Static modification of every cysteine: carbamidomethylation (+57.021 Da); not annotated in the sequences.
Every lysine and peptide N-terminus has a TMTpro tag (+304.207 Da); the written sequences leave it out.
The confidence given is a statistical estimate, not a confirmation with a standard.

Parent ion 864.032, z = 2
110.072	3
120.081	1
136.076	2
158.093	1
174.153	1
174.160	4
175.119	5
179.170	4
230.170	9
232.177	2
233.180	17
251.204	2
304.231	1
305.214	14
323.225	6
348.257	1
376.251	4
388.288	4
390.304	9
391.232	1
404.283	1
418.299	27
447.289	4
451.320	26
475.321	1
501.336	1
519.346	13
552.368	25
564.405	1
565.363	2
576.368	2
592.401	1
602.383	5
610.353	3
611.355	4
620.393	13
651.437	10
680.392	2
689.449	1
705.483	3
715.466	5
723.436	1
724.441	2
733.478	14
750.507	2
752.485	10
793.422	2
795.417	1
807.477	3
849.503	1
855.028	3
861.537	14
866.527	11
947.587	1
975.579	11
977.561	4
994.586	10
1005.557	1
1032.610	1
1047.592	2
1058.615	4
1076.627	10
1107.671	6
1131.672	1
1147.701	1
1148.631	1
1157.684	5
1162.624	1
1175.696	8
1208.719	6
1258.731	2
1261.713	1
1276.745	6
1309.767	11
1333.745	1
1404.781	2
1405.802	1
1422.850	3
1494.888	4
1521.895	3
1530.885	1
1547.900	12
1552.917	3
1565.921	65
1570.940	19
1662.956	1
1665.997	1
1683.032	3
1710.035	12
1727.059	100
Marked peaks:
* 451.320 = y1
* 552.368 = y2
* 651.437 = y3
* 752.485 = y4
* 866.527 = y5
* 994.586 = y6
* 1107.671 = y7
* 1208.719 = y8
* 1309.767 = y9
* 418.299 = b1
* 519.346 = b2
* 620.393 = b3
* 733.478 = b4
* 861.537 = b5
* 975.579 = b6
* 1076.627 = b7
* 1175.696 = b8
* 1276.745 = b9
* 849.503 = y5-NH3
* 977.561 = y6-NH3
* 501.336 = b2-H2O
* 602.383 = b3-H2O
* 715.466 = b4-H2O
* 1058.615 = b7-H2O
* 1157.684 = b8-H2O
* 1258.731 = b9-H2O
* 390.304 = a1
* 592.401 = a3
* 705.483 = a4
* 947.587 = a6
* 1147.701 = a8
* 855.028 = p-H2O^2
* 1727.059 = p
* 305.214 = intact tag
Proposed sequence: LTTLQNTVTK
P(correct): 0.99
Alternatives: -
Modifications: only the fixed ones
Calculated monoisotopic mass: 1726.0486 Da
Bonds covered: 9 of 9
Source protein: Fibulin-7 isoform X1 (FBLN7, A0A9F2KVF9)
Organism: Python bivittatus
Observed mass: 1726.049 Da
Residues whose order the peaks leave open: none

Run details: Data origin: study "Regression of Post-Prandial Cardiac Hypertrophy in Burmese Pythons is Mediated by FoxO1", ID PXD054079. Organism(s): Python bivittatus. Sample conditions: material: heart ventricle tissue; mixed: pooled feeding timepoints (TMT multiplex). Digestion was done with trypsin. The measurements were made on Q Exactive HF-X. Fragment peaks have been charge-reduced to 1+ wherever their charge could be determined.